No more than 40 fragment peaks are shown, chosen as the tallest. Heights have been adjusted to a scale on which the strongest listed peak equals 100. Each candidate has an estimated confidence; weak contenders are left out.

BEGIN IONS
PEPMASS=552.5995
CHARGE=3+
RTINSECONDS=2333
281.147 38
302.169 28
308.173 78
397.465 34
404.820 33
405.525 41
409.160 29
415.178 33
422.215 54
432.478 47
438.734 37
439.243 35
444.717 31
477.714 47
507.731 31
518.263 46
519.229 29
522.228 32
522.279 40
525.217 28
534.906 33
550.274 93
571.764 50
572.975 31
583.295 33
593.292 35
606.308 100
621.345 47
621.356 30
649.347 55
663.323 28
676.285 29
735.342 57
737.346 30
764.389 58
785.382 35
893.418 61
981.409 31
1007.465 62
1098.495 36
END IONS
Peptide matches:
1) (cam)-LHNQVNGTEWSWK [0.65]
2) LH(cam)NQVNGTEWSWK [0.05]
Localization is not certain.
Precursor neutral mass: 1654.777 Da
Peaks accounted for under the best match: 606.31 = y(4); 735.34 = y(5); 893.42 = y(7); 1007.47 = y(8); 308.17 = b(2); 422.22 = b(3); 550.27 = b(4); 649.35 = b(5); 522.28 = a(4); 621.35 = a(5)

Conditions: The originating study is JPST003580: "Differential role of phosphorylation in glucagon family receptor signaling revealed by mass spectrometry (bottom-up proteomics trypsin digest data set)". The sample derives from Homo sapiens. Sample conditions: strain: FreeStyle 293-F; material: cells; treatment: vehicle (DMSO); time: 10 min. Protease used: trypsin.